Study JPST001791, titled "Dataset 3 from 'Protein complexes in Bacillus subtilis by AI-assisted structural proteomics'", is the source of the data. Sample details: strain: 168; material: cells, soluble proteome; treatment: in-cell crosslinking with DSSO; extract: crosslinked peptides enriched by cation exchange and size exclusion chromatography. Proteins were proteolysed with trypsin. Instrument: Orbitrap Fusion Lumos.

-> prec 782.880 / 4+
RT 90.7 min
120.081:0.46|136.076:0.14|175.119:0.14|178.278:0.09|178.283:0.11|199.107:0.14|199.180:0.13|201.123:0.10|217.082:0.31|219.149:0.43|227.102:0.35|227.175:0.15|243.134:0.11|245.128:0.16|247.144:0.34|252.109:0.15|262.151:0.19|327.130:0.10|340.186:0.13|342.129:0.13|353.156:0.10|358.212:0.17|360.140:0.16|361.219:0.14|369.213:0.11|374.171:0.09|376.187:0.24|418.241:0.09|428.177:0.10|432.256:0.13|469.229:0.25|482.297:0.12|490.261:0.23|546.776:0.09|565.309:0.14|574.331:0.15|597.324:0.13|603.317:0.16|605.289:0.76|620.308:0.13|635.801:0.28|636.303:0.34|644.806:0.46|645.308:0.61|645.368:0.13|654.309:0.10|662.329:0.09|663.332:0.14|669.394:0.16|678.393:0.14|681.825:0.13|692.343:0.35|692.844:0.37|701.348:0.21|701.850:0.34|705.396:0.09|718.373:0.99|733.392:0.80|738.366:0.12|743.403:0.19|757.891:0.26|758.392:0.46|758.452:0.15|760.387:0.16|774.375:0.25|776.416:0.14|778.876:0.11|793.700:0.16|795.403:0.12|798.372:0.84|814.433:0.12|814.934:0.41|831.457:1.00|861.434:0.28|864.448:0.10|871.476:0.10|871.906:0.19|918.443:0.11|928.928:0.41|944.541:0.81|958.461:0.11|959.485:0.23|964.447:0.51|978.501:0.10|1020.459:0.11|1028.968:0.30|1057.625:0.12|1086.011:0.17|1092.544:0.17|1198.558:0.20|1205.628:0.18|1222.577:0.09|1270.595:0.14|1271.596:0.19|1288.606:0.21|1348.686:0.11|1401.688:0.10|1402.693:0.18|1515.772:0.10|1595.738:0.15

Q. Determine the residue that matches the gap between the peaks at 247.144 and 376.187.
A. Taking the difference yields 129.043, in agreement with glutamate (E), residue mass 129.043.

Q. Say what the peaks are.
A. [(120.081, "F immonium"), (136.076, "Y immonium"), (219.149, "a2"), (247.144, "b2"), (340.186, "int LPE"), (358.212, "int PFL"), (374.171, "int EPF"), (376.187, "b3"), (418.241, "y3"), (469.229, "int PELE"), (620.308, "b5"), (654.309, "int PELEAN"), (705.396, "a6"), (733.392, "b6"), (795.403, "y6"), (798.372, "y12^2"), (871.906, "y13^2"), (918.443, "y22^3"), (928.928, "y14^2"), (958.461, "y7"), (959.485, "b8"), (964.447, "y15^2"), (1020.459, "y16-NH3^2"), (1028.968, "y16^2"), (1198.558, "y19^2"), (1222.577, "y9"), (1595.738, "y12")]

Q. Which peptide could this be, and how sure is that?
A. FVEPFLPELEANFPEFTYYYVDRDK (99%)